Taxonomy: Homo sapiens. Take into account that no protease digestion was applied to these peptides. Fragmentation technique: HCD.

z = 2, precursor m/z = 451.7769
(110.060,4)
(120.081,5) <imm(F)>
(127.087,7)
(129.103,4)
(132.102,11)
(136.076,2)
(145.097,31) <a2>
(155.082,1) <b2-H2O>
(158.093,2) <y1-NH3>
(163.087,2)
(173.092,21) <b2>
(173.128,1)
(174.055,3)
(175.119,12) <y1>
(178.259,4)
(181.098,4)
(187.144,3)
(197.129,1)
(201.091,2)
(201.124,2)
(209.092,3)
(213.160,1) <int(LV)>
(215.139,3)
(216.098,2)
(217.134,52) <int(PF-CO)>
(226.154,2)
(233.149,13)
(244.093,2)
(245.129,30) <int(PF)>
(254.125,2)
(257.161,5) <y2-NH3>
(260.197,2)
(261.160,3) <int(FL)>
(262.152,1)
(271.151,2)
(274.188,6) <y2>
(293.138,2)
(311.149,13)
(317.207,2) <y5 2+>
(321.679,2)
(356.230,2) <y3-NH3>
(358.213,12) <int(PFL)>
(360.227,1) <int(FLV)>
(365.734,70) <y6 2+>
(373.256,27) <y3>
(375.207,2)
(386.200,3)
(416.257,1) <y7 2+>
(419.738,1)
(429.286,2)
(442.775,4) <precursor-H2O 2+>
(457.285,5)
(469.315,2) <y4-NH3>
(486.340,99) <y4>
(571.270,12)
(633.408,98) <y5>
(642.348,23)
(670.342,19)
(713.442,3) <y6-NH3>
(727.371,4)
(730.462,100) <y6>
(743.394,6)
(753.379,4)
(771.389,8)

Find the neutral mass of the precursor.
From (m/z − 1.00728) × 2 we get 901.539 Da.

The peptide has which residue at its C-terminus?
The residue is arginine (R).

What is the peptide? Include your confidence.
ATPFLVVR
Chance of being right: 0.99
Other candidates: none

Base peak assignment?
The ion observed at m/z 730.462 is y6. It represents the last 6 residues (PFLVVR), charge 1+.